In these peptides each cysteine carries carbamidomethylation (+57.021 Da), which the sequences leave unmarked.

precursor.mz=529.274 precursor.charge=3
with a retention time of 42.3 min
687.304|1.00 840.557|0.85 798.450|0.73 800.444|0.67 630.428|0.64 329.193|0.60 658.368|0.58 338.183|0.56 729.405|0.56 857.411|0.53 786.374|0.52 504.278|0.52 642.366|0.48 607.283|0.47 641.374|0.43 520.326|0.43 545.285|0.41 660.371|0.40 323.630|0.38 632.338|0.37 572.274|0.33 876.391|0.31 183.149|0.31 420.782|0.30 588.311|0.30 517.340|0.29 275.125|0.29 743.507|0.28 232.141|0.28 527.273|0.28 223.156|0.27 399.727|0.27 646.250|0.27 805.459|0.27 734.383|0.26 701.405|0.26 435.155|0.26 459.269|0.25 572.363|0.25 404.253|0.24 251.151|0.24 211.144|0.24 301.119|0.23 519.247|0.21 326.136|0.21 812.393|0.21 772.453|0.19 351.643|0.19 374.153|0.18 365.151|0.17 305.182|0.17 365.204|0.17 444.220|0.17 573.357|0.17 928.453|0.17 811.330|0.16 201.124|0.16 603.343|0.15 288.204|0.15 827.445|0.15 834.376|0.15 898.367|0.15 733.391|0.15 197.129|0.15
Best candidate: RFPGSLAAVDQDGPR, very high
PTMs: none; Theoretical neutral mass: 1584.8009 Da; Intensity explained: 30%; Cleavages seen: 8 of 14; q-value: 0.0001; From protein: Uridine diphosphate glucose pyrophosphatase NUDT14 (NUDT14, O95848); Protein positions: 73-87; Observed mass: 1584.800 Da; Order taken from the database: R1-S5, G13-R15
Marked peaks: 329.193 [y(3)]; 444.220 [y(4)]; 572.274 [y(5)]; 687.304 [y(6)]; 786.374 [y(7)]; 857.411 [y(8)]; 928.453 [y(9)]; 545.285 [b(5)]; 658.368 [b(6)]; 729.405 [b(7)]; 365.204 [b(7)^2+]; 800.444 [b(8)]; 527.273 [b(5)-18]; 701.405 [a(7)]

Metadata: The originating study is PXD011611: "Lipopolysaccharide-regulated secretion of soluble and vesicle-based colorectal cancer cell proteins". organism=Homo sapiens. Digestion protease: trypsin. Fragmentation was carried out by HCD, with Q Exactive as the instrument.